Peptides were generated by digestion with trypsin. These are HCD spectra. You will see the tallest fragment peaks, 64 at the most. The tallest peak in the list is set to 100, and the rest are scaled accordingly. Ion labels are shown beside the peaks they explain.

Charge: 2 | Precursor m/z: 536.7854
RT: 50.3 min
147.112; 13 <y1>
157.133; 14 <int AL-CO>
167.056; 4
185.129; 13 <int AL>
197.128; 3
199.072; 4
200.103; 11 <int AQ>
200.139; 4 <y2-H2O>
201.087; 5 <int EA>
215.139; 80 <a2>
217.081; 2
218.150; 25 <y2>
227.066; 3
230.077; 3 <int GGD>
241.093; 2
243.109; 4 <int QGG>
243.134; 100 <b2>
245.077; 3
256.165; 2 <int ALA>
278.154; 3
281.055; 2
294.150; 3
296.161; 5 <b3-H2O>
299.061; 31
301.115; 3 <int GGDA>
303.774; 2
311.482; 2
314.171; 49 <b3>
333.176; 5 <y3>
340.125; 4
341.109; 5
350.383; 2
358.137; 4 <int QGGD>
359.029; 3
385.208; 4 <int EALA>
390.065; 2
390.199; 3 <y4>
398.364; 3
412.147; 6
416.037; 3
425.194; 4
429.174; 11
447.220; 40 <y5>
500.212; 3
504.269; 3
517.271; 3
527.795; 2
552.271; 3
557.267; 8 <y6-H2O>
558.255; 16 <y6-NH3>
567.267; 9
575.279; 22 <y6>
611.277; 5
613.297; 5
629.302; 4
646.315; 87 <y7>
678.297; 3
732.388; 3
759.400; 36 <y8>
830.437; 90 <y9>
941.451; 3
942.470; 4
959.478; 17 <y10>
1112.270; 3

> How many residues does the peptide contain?
It contains 11 residues.

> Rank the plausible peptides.
#1 LEALAQGGDAK	confident